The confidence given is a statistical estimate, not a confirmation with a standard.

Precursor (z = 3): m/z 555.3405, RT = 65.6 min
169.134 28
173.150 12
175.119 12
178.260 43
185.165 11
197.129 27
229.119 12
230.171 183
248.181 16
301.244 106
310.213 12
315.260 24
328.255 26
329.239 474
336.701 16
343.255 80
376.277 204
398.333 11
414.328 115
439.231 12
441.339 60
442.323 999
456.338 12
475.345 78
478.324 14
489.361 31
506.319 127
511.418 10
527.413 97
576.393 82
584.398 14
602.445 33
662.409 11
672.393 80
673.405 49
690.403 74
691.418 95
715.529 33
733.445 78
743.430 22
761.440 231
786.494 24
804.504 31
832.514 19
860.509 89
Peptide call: (tmt)-LYPSAVLDTVK(tmt) (prob. 0.99)
Mods: a TMT 6/10/11-plex tag on the N-terminus and a TMT 6/10/11-plex tag on K11 | Molecular formula: C72[13C]8H132N14[15N]2O21 | Error: +2.1 ppm | Intensity explained: 42% | Backbone bonds with an ion: 9 of 10 | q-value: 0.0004 | Protein match: Leucine-rich PPR motif-containing protein, mitochondrial (Lrpprc, G3GV47) | Precursor neutral mass: 1663.000 Da
Fragment ions: whole tag (230.17); a1 (315.26); b1 (343.26); y1 (376.28); y2 (475.35); a2 (478.32); b2 (506.32); y3 (576.39); a4 (662.41); b4-H2O (672.39); y4-H2O (673.41); b4 (690.40); y4 (691.42); a5 (733.45); b5-H2O (743.43); b5 (761.44); y5-H2O (786.49); y5 (804.50); a6 (832.51); b6 (860.51)

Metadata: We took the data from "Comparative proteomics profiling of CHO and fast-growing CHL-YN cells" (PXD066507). The biological source of the sample is Cricetulus griseus. Sample conditions: tmt channels: CHO-K1-IgG cells, CHL-YN-IgG cells, lung tissue (triplicates); fraction: 24. Peptides were generated by digestion with trypsin. The spectra come from Orbitrap Fusion Lumos, and fragmentation was by HCD.